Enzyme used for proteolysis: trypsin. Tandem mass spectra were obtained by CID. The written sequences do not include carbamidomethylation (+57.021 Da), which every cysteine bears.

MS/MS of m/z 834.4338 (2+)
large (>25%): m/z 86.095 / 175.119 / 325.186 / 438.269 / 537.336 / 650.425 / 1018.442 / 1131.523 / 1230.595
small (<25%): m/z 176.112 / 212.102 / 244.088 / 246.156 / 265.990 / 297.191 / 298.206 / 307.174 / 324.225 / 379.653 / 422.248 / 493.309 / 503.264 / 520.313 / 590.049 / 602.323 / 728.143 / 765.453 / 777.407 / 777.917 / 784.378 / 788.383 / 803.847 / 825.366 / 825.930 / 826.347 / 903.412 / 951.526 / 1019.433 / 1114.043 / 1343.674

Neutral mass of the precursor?
M = (m/z − 1.00728) × 2 = 1666.853 Da.

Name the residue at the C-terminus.
R = arginine.

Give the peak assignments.
175.12 is y1, 246.16 is y2, 503.26 is y5, 602.32 is y6, 788.38 is y8, 903.41 is y9, 1018.44 is y10, 1131.52 is y11, 1230.60 is y12, 1343.67 is y13, 777.41 is y15(2+), 212.10 is b2, 325.19 is b3, 438.27 is b4, 537.34 is b5, 650.43 is b6, 765.45 is b7, 307.17 is b3-H2O, 520.31 is b5-NH3, 297.19 is a3, 825.93 is p-NH3(2+), 324.23 is int. PLL, 86.10 is immonium L/I

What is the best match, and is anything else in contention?
NPLLVLDDADVDAAAR
Estimated confidence: 99%
Could also be: none close